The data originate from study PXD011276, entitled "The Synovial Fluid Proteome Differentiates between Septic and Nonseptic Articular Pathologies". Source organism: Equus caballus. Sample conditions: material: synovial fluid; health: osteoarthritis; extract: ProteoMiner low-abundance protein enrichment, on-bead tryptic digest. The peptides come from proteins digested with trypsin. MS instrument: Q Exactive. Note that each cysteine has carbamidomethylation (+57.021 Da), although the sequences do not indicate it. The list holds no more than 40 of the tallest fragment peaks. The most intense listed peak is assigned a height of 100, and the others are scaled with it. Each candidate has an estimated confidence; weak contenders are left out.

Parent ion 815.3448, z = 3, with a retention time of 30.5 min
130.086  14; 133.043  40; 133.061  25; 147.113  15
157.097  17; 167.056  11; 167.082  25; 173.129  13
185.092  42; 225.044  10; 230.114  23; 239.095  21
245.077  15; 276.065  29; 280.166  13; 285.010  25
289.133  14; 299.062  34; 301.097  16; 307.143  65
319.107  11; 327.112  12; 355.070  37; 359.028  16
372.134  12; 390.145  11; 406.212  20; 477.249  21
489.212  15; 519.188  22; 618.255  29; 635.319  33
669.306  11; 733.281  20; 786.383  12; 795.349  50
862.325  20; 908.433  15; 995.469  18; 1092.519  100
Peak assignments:
mz,ion
147.11,y1
307.14,y2
406.21,y3
477.25,y4
635.32,y6
795.35,y7
908.43,y8
995.47,y9
1092.52,y10
276.07,b2
519.19,b4
618.26,b5
733.28,b6
862.33,b7
130.09,y1-NH3
289.13,y2-H2O
157.10,internal PS-CO
167.08,internal PS-H2O
185.09,internal PS
230.11,internal TQ
245.08,internal DE
301.10,internal CGT-H2O
319.11,internal CGT
390.15,internal CGTA
133.04,imm C(cam)
Potential peptides:
1) DCKDVDECTTQPSICGTAVCK	very strong, 99%
PTMs: only the fixed ones
Formula: C95H158N28O39S4
Mass error: +0.1 ppm
Neutral mass: 2443.013 Da
Stretches of unproven order: D1-C2, K3-D4, C8-Q11, G16-T17